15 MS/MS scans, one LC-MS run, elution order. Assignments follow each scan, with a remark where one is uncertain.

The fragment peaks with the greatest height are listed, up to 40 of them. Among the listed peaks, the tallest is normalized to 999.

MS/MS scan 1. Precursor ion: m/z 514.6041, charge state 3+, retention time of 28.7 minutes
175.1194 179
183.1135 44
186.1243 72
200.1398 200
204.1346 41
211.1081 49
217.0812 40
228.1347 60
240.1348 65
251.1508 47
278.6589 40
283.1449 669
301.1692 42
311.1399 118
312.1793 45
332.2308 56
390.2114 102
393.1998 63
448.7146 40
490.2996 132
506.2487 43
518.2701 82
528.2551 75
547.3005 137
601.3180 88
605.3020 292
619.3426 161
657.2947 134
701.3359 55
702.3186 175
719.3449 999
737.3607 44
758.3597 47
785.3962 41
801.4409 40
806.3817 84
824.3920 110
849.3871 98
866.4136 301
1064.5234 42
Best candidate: NIIHGSDSVESAKK[Carbamidomethyl]
Posterior probability: 0.40
Other contenders: NIIHGSDSVESAK[Carbamidomethyl]K, 0.35
Peak labels (first sequence): y1-H2O 186.1243; a2 200.1398; y1 204.1346; b2-NH3 211.1081; internal ES 217.0812; b2 228.1347; internal IH 251.1508; y5-H2O^2 301.1692; y2 332.2308; y4 490.2996; b5-NH3 518.2701; b6-NH3 605.3020; y5 619.3426; b7-H2O 719.3449; b7 737.3607; b8-H2O 806.3817; b8 824.3920; y10 1064.5234

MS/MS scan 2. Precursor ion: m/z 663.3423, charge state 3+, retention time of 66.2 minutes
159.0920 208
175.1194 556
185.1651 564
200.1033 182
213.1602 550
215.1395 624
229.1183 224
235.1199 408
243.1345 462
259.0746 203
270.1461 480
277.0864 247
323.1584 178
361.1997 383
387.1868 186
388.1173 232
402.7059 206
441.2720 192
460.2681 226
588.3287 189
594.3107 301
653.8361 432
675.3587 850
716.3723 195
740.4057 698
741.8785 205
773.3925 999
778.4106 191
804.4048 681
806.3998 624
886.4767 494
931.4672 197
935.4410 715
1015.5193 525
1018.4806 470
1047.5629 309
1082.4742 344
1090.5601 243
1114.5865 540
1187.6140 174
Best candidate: [Acetyl]-INVHGGAVSLGHPIGM[Oxidation]SGAR
Posterior probability: 0.35
Peak labels: y1 175.1194; b2 270.1461; y8^2 402.7059; y8-CH4SO 740.4057; y16^2 741.8785; b8-NH3 773.3925; y8 804.4048; b11 1047.5629

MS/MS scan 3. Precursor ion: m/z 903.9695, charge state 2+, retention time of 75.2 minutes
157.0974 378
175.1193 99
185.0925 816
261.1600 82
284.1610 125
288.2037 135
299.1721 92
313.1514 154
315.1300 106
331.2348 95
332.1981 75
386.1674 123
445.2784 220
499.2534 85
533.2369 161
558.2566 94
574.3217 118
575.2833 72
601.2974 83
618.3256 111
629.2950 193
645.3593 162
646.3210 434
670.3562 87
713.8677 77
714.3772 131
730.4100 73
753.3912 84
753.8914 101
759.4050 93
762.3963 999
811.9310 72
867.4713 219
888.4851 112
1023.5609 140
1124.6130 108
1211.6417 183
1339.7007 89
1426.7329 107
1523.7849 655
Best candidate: [Acetyl]-AAVPSGASTGVHEALELR
Posterior probability: 0.80
Peak labels: a2 157.0974; y1 175.1193; b2 185.0925; b3 284.1610; y2 288.2037; internal PSGA 313.1514; y13^2 670.3562; y14^2 713.8677; y6 730.4100; y15-H2O^2 753.3912; y15-H2O^2+i 753.8914; y15^2 762.3963; y16^2 811.9310; y7 867.4713; y9 1023.5609; y10 1124.6130; y11 1211.6417; y13 1339.7007; y14 1426.7329; y15 1523.7849

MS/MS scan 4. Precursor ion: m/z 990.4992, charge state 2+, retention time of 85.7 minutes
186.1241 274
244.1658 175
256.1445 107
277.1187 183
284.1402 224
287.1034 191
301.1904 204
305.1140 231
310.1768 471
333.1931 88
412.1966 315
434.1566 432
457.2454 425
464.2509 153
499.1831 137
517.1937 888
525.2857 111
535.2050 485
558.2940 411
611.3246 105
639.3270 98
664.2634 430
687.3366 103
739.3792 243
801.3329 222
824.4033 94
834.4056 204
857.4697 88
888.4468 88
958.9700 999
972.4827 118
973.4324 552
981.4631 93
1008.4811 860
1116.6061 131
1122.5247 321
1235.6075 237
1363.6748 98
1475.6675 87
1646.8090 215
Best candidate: FGKPWQLNPGDGAFYGPK via the M+1 peak
Posterior probability: 0.99
Bond coverage: 10 of 17
Peak labels: y2 244.1658; y3 301.1904; b3 333.1931; internal PWQ 412.1966; y4 464.2509; internal PWQL 525.2857; y5 611.3246; internal PWQLN 639.3270; y7 739.3792; b7 857.4697; y10 1008.4811; y11 1122.5247; y12 1235.6075; y13 1363.6748; y15 1646.8090

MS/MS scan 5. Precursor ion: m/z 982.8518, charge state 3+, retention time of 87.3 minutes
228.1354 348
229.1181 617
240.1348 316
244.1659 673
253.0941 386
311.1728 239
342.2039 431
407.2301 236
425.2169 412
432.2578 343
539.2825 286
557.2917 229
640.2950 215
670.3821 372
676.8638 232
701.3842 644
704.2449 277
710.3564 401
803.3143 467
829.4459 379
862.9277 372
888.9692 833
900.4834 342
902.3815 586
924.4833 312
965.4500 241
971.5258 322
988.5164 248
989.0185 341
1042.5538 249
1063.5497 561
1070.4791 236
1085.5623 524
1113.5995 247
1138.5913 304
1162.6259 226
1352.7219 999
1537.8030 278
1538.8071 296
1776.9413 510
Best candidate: DLITNIGSGVGAAPAAGGAPAAAAAAGAPAEEKK via the M+1 peak
Posterior probability: 0.90
Bond coverage: 15 of 33
Peak labels: internal NI 228.1354; b2 229.1181; internal AAP 240.1348; internal AAPA 311.1728; b3 342.2039; internal PAAGGA 425.2169; b5-H2O 539.2825; b5 557.2917; b6 670.3821; y15^2 676.8638; y6 701.3842; y8 829.4459; y21^2 888.9692; y9 900.4834; y22^2 924.4833; y10 971.5258; y24^2 988.5164; y24^2+i 989.0185; y11 1042.5538; y12 1113.5995; y28^2 1138.5913; y15 1352.7219; y18 1537.8030; y18+i 1538.8071; y21 1776.9413

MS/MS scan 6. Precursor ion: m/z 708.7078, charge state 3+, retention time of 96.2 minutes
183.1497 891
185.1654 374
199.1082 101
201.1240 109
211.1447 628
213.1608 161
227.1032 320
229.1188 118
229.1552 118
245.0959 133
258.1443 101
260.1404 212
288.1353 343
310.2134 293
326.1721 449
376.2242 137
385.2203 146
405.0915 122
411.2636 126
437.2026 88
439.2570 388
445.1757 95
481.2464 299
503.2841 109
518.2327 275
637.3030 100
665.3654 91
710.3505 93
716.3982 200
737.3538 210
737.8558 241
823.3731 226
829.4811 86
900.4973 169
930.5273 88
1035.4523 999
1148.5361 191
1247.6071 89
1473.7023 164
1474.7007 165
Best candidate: IVPIVEPEVLPDGEHDLD[Dehydrated]R
Posterior probability: 0.80
Peak labels: a2 185.1654; b2 213.1608; b3 310.2134; internal VEP 326.1721; y3 385.2203; internal PIVE 439.2570; y9^2 518.2327; y5 637.3030; y13^2 737.3538; y13^2+i 737.8558; y7 823.3731; y9 1035.4523; y10 1148.5361; y11 1247.6071; y13 1473.7023; y13+i 1474.7007

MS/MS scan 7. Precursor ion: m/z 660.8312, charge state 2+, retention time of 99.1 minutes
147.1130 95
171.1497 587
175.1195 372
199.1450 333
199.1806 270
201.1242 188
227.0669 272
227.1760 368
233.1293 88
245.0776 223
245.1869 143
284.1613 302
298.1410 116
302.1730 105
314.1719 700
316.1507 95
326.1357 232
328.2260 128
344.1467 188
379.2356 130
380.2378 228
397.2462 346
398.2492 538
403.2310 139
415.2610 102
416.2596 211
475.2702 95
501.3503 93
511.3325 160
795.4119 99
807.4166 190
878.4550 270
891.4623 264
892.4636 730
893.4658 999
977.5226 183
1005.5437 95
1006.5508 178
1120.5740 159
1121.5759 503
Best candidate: [Acetyl]-DSVVAGFQWAAK
Posterior probability: 0.70
Peak labels: y1 147.1130; y2-NH3 201.1242; b2-H2O 227.0669; b2 245.0776; a3 316.1507; b3-H2O 326.1357; b3 344.1467; y4 475.2702; y7 807.4166; y8 878.4550; y9 977.5226

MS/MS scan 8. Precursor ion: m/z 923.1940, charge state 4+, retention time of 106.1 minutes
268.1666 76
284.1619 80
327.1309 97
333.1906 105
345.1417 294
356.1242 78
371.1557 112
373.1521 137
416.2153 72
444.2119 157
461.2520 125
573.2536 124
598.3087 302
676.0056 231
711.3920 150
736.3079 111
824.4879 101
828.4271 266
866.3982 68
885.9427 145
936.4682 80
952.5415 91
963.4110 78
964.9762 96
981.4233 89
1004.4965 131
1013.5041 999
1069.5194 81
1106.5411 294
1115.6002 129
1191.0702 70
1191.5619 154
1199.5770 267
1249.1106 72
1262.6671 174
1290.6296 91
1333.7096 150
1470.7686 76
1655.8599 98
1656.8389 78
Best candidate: SGAEVEYSTGPIVWGEPGTN[Deamidated]GQHAFYQLIHQGTR via the M+2 peak
Posterior probability: 0.90
Bond coverage: 21 of 33
Peak labels: internal GPI 268.1666; b4-H2O 327.1309; y3 333.1906; b4 345.1417; internal PGTN[Deamidated] 371.1557; internal WGE 373.1521; a5 416.2153; b5 444.2119; y4 461.2520; b6 573.2536; y5 598.3087; y18^3 676.0056; y6 711.3920; y14^2 828.4271; y15^2 885.9427; y16^2 936.4682; y8 952.5415; b10-H2O 963.4110; y17^2 964.9762; b10 981.4233; y18-H2O^2 1004.4965; y18^2 1013.5041; y19-NH3^2 1069.5194; y20^2 1106.5411; y9 1115.6002; y21-NH3^2 1191.0702; b12 1191.5619; y21^2 1199.5770; y22^2 1249.1106; y10 1262.6671; b13 1290.6296; y11 1333.7096; y12 1470.7686; y14 1655.8599

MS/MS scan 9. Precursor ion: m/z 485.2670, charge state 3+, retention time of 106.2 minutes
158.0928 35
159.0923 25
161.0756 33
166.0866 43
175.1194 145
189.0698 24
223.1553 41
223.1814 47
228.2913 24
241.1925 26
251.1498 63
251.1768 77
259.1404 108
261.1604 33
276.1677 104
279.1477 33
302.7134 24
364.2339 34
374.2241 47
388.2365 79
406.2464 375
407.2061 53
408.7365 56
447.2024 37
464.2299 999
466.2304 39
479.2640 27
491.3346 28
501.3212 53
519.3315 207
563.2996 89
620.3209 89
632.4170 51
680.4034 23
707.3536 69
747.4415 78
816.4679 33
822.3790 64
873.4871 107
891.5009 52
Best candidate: [Acetyl]-LLHIIDSGVGMTR
Posterior probability: 0.85
Bond coverage: 10 of 12
Peak labels: y1-NH3 158.0928; internal GM-CO 161.0756; y1 175.1194; internal GM 189.0698; internal LH-CO 223.1553; a2 241.1925; internal LH 251.1498; b2-H2O 251.1768; y2-NH3 259.1404; y2 276.1677; internal LHI 364.2339; b6^2 374.2241; b3-H2O 388.2365; b3 406.2464; y3 407.2061; b7-H2O^2 408.7365; y4-NH3 447.2024; y4 464.2299; parent-H2O^3 479.2640; a4 491.3346; b4-H2O 501.3212; b4 519.3315; y5 563.2996; y6 620.3209; b5 632.4170; y7 707.3536; b6 747.4415; b7-H2O 816.4679; y8 822.3790; b8-H2O 873.4871; b8 891.5009

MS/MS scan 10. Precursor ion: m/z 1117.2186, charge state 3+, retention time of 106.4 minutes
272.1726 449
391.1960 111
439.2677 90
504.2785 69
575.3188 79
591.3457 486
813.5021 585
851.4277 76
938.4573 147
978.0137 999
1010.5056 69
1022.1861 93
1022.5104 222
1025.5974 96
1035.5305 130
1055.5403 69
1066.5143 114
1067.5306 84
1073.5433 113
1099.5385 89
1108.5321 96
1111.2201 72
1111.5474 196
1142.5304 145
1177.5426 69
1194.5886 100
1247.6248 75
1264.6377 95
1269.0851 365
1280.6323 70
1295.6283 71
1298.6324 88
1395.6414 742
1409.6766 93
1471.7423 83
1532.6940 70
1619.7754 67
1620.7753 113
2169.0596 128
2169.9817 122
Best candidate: IGDREWVGYGFN[Deamidated]GQPNYVDRPDFPLPAIR
Posterior probability: 0.60
Peak labels: y4-NH3 439.2677; y10^2 591.3457; y7 813.5021; y17^2 978.0137; y26^3 1022.1861; y18^2 1035.5305; parent-H2O^3 1111.2201; parent-NH3^3 1111.5474; y22^2 1247.6248; b22^2 1269.0851; b12 1395.6414

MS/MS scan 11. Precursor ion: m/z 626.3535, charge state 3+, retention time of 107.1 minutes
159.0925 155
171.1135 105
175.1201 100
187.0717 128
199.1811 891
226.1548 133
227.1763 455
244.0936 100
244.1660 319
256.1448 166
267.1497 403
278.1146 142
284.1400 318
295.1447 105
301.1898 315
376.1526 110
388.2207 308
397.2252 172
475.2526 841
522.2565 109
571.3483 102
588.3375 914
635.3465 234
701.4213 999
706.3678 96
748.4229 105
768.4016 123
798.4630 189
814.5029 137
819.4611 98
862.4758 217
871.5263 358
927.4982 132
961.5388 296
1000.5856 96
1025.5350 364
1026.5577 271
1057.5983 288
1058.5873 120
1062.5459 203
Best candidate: FFKPWLGEGLLISSGPK via the M+1 peak
Posterior probability: 0.99
Bond coverage: 11 of 16
Peak labels: imm(W) 159.0925; internal LG 171.1135; internal GE 187.0717; internal LL-CO 199.1811; y2-H2O 226.1548; internal LL 227.1763; internal GEG 244.0936; y2 244.1660; internal PW-CO 256.1448; a2 267.1497; internal PW 284.1400; b2 295.1447; y3 301.1898; y4 388.2207; internal PWL 397.2252; y5 475.2526; y6 588.3375; y7 701.4213; b5 706.3678; y8 814.5029; b6 819.4611; y9 871.5263; y11 1057.5983; b9 1062.5459

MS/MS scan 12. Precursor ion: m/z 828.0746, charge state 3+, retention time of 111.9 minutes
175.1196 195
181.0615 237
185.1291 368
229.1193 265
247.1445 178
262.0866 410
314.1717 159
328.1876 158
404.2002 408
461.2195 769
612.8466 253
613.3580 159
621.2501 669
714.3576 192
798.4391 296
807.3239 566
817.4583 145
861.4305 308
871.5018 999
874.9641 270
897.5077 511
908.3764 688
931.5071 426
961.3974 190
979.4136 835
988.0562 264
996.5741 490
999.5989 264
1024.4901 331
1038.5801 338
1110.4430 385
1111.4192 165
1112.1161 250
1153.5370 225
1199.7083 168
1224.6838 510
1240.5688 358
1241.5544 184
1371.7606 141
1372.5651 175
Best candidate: LAEAGDKLVVIDFMATWC[Carbamidomethyl]GPC[Carbamidomethyl]K via the M+1 peak
Posterior probability: 0.99
Bond coverage: 14 of 21
Peak labels: b2 185.1291; internal ID 229.1193; b3 314.1717; internal VID 328.1876; y3 404.2002; y4 461.2195; b12^2 612.8466; y5 621.2501; b8 798.4391; y6 807.3239; b9 897.5077; y7 908.3764; y8-H2O 961.3974; y8 979.4136; b10 996.5741; b12 1224.6838; b13 1371.7606; y11 1372.5651

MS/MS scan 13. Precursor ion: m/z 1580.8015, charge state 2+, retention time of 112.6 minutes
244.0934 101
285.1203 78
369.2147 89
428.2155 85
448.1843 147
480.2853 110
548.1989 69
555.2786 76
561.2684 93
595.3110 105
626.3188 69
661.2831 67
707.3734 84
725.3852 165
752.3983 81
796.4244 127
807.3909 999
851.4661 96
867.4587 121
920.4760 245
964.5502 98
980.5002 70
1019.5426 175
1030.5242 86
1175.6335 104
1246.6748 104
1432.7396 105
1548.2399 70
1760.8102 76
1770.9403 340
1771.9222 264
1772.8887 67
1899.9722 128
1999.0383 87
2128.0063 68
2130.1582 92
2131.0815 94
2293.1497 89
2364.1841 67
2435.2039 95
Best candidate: ALQDPTVAAYMVEPIQGEAGVVIPDDGYLK via the M+1 peak
Posterior probability: 0.99
Bond coverage: 17 of 29
Peak labels: internal QD 244.0934; internal PTVA 369.2147; b4 428.2155; y4 480.2853; internal PDDGY 548.1989; y5 595.3110; b6 626.3188; internal PDDGYL 661.2831; b7-H2O 707.3734; b7 725.3852; b8 796.4244; y7 807.3909; b9 867.4587; y8 920.4760; y9 1019.5426; b10 1030.5242; y11 1175.6335; y12 1246.6748; y14 1432.7396; y17 1770.9403; y18 1899.9722; y19 1999.0383; y21 2293.1497; y22 2364.1841; y23 2435.2039

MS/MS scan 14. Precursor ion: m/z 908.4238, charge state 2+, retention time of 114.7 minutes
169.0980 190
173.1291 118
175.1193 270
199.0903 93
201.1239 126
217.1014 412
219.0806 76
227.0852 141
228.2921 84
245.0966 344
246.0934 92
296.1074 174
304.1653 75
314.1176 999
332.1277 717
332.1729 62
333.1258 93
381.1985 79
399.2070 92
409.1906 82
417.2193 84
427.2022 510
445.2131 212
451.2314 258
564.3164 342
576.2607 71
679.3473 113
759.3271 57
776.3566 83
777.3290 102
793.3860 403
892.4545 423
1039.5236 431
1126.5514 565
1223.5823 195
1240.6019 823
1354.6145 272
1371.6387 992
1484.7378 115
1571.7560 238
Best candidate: [Acetyl]-AMSIMNSFVNDIFER
Posterior probability: 0.85
Bond coverage: 13 of 14
Peak labels: internal SI-CO 173.1291; y1 175.1193; internal SI 201.1239; a2 217.1014; internal MS 219.0806; b2-H2O 227.0852; b2 245.0966; internal MN 246.0934; y2 304.1653; b3-H2O 314.1176; b3 332.1277; internal MNS 333.1258; a4 417.2193; b4-H2O 427.2022; b4 445.2131; y3 451.2314; y4 564.3164; y5 679.3473; y6-NH3 776.3566; b7 777.3290; y6 793.3860; y7 892.4545; y8 1039.5236; y9 1126.5514; y10-NH3 1223.5823; y10 1240.6019; y11-NH3 1354.6145; y11 1371.6387; y12 1484.7378; y13 1571.7560

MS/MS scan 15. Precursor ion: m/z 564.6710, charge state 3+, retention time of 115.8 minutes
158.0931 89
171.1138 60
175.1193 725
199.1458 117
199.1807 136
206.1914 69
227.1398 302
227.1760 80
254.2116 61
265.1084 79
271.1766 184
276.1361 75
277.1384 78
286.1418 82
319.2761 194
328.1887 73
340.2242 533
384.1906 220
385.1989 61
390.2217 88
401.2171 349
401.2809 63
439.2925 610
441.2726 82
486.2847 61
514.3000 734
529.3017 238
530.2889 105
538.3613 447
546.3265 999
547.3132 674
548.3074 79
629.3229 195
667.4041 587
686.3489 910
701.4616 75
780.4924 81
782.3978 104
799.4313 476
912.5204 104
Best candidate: [Acetyl]-LAIVVELLLGDIPER
Posterior probability: 0.90
Bond coverage: 12 of 14
Peak labels: y1-NH3 158.0931; internal LG 171.1138; y1 175.1193; a2 199.1458; internal LL-CO 199.1807; b2 227.1398; internal LL 227.1760; internal LGD 286.1418; internal VVE 328.1887; b3 340.2242; y3-NH3 384.1906; y3 401.2171; b4 439.2925; internal IVVE 441.2726; y4 514.3000; b5 538.3613; y5 629.3229; b6 667.4041; y6 686.3489; b7 780.4924; y7 799.4313; y8 912.5204

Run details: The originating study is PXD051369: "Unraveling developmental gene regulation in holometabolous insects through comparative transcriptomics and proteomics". Source species: Bombyx mori. Experimental condition: material: whole animal; time: pupa, day 3 post-pupation; stage: pupa. Peptides were generated by digestion with trypsin. Spectra from Orbitrap Exploris 480, fragmentation method HCD.